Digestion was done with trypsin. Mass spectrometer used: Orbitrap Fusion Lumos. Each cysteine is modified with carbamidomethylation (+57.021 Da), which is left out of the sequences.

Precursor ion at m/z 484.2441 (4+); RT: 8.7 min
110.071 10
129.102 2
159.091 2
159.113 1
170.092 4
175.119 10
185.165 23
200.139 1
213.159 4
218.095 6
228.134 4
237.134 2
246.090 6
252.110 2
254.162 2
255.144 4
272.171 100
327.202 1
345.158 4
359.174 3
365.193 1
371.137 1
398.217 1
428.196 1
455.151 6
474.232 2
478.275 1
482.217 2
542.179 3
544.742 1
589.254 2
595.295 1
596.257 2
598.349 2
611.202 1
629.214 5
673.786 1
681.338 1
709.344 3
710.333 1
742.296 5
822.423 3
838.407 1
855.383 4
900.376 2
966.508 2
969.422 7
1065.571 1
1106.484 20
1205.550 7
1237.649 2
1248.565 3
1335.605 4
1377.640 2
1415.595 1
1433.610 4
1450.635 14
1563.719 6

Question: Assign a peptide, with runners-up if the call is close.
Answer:
* VINMVHNLLSSHDSDPR (prob. 99%)

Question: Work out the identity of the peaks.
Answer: y1 (175.119) | y2 (272.171) | y4 (474.232) | y5 (589.254) | y8 (900.376) | y12 (1377.640) | b2 (213.159) | b3 (327.202) | y2-H2O (254.162) | y2-NH3 (255.144) | a2 (185.165) | internal IN-CO (200.139) | internal NM-CO (218.095) | internal IN (228.134) | internal VH (237.134) | internal NM (246.090) | internal HN (252.110) | internal NMV (345.158) | internal INM (359.174) | internal HNL (365.193) | internal HDSD (455.151) | internal HNLL (478.275) | internal NMVH (482.217) | imm H (110.071)